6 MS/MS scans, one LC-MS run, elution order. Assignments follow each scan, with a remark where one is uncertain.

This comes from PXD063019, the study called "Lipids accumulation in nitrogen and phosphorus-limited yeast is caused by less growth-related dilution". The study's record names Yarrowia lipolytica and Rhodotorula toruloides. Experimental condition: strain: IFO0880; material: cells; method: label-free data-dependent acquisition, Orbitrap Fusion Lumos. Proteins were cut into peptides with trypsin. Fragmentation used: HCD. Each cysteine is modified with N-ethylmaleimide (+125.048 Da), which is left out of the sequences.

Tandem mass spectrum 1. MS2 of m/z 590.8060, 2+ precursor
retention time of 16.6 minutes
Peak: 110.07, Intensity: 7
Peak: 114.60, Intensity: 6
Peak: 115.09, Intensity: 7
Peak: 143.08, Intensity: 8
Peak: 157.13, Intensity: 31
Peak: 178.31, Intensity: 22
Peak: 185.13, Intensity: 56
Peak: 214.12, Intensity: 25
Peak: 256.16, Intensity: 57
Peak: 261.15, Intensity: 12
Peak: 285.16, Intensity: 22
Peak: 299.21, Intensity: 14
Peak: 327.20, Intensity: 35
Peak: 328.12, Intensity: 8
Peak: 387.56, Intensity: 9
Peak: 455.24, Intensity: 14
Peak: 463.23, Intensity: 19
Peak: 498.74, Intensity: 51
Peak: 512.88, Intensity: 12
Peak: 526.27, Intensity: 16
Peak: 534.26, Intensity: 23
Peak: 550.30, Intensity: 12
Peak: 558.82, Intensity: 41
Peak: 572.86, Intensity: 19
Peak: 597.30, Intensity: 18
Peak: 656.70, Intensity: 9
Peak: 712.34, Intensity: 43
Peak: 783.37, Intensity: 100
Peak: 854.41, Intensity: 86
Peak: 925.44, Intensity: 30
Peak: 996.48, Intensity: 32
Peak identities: imm H = 110.07 | AA-CO internal = 115.09 | AA internal = 143.08 | a2 = 157.13 | b2 = 185.13 | AAA internal = 214.12 | b3 = 256.16 | y3 = 261.15 | AAAA internal = 285.16 | a4 = 299.21 | b4 = 327.20 | y5 = 455.24 | y11²⁺ = 463.23 | y12²⁺ = 498.74 | y6 = 526.27 | y13²⁺ = 534.26 | y7 = 597.30 | y8 = 712.34 | y9 = 783.37 | y10 = 854.41 | y11 = 925.44 | y12 = 996.48
Likeliest peptide: LAAAAADAAGHGGK - 99%
Elemental formula: C49H81N17O17
Protein: FGENESH: predicted gene_16.154 protein (FGENESH: predicted gene_16.154, A0A0K3CRE0)
Position in protein: 56-69

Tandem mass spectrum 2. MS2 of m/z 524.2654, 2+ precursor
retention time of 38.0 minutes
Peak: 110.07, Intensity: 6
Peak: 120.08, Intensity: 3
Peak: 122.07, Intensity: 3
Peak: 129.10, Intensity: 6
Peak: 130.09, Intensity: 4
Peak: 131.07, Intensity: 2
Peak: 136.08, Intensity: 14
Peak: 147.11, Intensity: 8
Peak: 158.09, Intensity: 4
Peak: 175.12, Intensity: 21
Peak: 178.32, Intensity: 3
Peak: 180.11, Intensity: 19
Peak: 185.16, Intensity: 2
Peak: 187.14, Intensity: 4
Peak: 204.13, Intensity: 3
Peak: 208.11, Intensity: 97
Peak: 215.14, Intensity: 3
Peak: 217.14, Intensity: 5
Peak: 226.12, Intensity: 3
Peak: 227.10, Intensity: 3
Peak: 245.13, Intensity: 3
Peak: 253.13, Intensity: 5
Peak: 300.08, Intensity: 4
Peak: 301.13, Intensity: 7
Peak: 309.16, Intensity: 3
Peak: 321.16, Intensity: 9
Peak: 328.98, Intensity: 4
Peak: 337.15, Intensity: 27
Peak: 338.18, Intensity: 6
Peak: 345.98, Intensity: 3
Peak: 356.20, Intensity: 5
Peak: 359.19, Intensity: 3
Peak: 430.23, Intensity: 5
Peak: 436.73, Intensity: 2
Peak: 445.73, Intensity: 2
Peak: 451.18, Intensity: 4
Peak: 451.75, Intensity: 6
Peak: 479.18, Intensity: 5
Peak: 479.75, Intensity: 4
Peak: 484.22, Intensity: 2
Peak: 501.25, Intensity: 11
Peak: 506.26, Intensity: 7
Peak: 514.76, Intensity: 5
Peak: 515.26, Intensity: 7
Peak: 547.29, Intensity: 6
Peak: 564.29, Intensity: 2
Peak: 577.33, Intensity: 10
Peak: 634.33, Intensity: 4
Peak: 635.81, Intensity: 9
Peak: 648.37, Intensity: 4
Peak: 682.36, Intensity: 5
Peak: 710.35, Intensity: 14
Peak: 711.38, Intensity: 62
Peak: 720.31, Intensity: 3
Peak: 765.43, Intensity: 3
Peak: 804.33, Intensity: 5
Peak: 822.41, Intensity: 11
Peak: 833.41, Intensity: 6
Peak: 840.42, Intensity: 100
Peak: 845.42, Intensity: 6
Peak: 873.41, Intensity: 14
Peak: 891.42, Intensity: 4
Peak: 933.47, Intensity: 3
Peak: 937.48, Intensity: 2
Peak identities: none
Likeliest peptide: no peptide assigned

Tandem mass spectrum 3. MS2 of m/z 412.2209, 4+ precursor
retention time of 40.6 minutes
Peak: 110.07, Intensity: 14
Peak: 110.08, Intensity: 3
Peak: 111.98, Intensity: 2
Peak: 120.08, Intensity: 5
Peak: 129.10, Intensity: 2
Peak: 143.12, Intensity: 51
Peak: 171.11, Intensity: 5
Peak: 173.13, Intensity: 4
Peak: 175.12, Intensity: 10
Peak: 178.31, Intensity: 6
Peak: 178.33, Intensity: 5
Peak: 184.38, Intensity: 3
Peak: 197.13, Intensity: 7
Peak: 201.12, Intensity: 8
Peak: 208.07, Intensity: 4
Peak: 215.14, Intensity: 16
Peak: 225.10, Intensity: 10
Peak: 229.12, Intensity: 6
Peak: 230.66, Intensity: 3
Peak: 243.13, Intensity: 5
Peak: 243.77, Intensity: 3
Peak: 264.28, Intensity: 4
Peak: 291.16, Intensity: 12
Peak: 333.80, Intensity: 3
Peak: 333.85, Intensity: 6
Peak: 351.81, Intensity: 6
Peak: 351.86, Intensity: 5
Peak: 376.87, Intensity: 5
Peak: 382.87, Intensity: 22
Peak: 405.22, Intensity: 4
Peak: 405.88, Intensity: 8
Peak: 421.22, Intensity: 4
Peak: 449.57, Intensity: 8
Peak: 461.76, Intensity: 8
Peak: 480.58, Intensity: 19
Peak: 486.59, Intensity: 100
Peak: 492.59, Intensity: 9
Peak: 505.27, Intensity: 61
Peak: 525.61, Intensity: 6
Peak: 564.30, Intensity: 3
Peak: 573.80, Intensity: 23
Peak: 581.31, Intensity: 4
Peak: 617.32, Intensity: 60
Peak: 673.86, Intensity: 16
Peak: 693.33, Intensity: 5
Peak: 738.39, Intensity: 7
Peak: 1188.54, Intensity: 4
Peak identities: imm H = 110.07 | a2 = 143.12 | b2 = 171.11 | LS-CO internal = 173.13 | y1 = 175.12 | LS internal = 201.12 | EL-CO internal = 215.14 | SH internal = 225.10 | VE internal = 229.12 | EL internal = 243.13 | y4²⁺ = 291.16 | y9³⁺ = 382.87 | y6²⁺ = 405.22 | y11³⁺ = 449.57 | y7²⁺ = 461.76 | y12³⁺ = 492.59 | y8²⁺ = 505.27 | y13³⁺ = 525.61 | y9²⁺ = 573.80 | y4 = 581.31 | y10²⁺ = 617.32 | y11²⁺ = 673.86 | y5-NH3 = 693.33 | y12²⁺ = 738.39
Likeliest peptide: AVELSHSLVESYRR - 99%
Elemental formula: C71H116N22O23

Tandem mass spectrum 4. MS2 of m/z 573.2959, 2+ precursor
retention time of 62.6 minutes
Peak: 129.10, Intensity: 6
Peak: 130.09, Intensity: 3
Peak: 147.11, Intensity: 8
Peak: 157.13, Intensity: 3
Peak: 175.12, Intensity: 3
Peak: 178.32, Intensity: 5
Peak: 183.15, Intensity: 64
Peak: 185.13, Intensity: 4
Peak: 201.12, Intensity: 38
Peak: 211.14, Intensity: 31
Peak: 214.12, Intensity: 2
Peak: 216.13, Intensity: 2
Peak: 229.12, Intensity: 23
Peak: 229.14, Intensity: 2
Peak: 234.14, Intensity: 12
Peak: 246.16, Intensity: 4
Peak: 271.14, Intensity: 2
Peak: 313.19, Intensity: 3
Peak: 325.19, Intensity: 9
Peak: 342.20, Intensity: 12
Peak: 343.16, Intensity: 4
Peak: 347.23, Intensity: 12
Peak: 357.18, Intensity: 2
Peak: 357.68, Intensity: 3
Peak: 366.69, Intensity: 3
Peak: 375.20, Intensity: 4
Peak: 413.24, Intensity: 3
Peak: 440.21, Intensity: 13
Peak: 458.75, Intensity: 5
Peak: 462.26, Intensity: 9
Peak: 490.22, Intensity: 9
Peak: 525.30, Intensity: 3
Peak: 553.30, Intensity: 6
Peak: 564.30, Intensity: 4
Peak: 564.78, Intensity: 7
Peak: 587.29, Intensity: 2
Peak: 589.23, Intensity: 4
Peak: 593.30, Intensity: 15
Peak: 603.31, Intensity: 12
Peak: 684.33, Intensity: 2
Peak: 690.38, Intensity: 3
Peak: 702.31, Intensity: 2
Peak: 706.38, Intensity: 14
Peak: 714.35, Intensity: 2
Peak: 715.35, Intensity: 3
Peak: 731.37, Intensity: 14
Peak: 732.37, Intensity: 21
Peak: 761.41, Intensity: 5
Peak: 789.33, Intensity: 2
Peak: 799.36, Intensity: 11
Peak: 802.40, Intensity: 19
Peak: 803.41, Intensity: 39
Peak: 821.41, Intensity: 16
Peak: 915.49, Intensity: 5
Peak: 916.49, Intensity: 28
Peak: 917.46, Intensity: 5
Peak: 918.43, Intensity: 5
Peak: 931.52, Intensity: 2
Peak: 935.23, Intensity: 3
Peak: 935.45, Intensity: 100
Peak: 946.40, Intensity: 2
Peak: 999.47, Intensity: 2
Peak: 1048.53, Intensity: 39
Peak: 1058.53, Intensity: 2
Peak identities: y1-H2O = 129.10 | y1-NH3 = 130.09 | y1 = 147.11 | a2 = 183.15 | LS internal = 201.12 | b2 = 211.14 | y2-H2O = 216.13 | DI internal = 229.12 | y2 = 234.14 | b3 = 325.19 | LND internal = 343.16 | y3 = 347.23 | b4 = 440.21 | y4 = 462.26 | a5 = 525.30 | b5 = 553.30 | parent-H2O²⁺ = 564.30 | parent-NH3²⁺ = 564.78 | y5 = 593.30 | b6 = 684.33 | y6 = 706.38 | b7 = 799.36 | y7 = 821.41 | y8-NH3 = 918.43 | y8 = 935.45 | b9 = 999.47 | y9 = 1048.53
Likeliest peptide: PLNDIMDLSK - 99%
Elemental formula: C49H84N12O17S

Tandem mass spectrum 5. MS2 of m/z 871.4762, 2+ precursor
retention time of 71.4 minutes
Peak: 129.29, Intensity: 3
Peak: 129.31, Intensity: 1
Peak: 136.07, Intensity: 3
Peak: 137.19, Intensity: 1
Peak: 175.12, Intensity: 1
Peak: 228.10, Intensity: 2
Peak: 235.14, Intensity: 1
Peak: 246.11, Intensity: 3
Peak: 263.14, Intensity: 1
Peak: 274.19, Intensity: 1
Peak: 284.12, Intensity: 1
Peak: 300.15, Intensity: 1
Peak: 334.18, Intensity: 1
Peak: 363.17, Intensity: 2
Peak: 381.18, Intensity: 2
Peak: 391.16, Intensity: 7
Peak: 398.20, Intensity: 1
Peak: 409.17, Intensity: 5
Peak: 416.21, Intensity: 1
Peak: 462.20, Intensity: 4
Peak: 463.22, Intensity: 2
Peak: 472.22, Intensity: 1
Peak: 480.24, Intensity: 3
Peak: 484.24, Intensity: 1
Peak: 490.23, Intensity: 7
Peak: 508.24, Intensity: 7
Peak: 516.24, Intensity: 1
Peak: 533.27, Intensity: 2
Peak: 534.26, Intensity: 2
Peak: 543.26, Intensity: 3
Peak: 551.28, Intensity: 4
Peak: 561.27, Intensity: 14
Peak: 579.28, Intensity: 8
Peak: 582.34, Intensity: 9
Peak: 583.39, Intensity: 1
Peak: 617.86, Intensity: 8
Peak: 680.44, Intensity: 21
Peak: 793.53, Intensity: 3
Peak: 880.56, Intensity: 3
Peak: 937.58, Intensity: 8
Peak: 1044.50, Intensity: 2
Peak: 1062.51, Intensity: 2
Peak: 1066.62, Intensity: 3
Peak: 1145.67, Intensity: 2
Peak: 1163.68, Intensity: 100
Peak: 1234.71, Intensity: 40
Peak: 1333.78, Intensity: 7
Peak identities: imm Y = 136.07 | y1 = 175.12 | b3-H2O = 228.10 | YV-CO internal = 235.14 | b3 = 246.11 | YV internal = 263.14 | y2 = 274.19 | PEG internal = 284.12 | YVA internal = 334.18 | a4 = 381.18 | b4-H2O = 391.16 | b4 = 409.17 | a5 = 480.24 | PEGSL internal = 484.24 | b5-H2O = 490.23 | b5 = 508.24 | a6 = 551.28 | b6-H2O = 561.27 | b6 = 579.28 | y11²⁺ = 582.34 | y5 = 583.39 | y12²⁺ = 617.86 | y6 = 680.44 | y7 = 793.53 | y8 = 880.56 | y9 = 937.58 | b11-H2O = 1044.50 | b11 = 1062.51 | y10 = 1066.62 | y11-H2O = 1145.67 | y11 = 1163.68 | y12 = 1234.71 | y13 = 1333.78
Likeliest peptide: SGTYVAPEGSLPPLVVR - 99%
Elemental formula: C79H128N20O24

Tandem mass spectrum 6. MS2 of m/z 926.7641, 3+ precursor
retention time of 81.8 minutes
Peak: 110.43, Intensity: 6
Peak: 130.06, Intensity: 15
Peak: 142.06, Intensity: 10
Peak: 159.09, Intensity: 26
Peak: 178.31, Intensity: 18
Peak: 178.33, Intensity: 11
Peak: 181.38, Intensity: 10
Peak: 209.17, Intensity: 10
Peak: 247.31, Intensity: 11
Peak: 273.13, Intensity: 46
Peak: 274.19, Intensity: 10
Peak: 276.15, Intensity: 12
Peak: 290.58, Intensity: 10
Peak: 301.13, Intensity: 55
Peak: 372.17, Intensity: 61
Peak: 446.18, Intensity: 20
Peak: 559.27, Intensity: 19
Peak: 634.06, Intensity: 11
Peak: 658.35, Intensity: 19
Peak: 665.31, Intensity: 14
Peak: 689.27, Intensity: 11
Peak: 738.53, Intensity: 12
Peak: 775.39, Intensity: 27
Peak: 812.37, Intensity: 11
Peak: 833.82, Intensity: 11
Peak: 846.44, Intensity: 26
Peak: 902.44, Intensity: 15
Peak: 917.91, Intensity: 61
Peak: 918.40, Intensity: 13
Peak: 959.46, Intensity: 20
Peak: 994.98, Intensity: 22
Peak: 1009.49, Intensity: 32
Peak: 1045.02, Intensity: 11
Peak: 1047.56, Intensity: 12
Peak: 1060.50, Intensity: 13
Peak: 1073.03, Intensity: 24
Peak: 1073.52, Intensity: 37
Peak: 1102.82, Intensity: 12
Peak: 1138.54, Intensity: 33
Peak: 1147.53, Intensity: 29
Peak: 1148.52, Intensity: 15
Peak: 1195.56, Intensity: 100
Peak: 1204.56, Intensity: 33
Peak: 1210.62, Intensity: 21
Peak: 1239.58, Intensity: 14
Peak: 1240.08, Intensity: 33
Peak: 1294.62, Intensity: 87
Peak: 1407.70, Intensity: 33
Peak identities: imm W = 159.09 | a2 = 273.13 | y2 = 276.15 | b2 = 301.13 | b3 = 372.17 | y16²⁺ = 902.44 | y17²⁺ = 959.46 | y18²⁺ = 994.98 | y9 = 1047.56 | y20²⁺ = 1073.03 | y20²⁺ 13C = 1073.52 | y21²⁺ = 1138.54 | y22-NH3²⁺ = 1195.56 | y10 = 1210.62 | y23²⁺ = 1239.58 | y23²⁺ 13C = 1240.08
Likeliest peptide: NWAMMGVANGQN(+0.98)GHVYITDLDTIEK - 75% or NWAMMGVAN(+0.98)GQNGHVYITDLDTIEK - 5% or NWAMMGVANGQ(+0.98)NGHVYITDLDTIEK - 5%
The site of the modification is ambiguous.
Protein: Ubiquitin-activating enzyme E1 1 (FGENESH: predicted gene_2.686, A0A0K3CEN8)
Position in protein: 449-473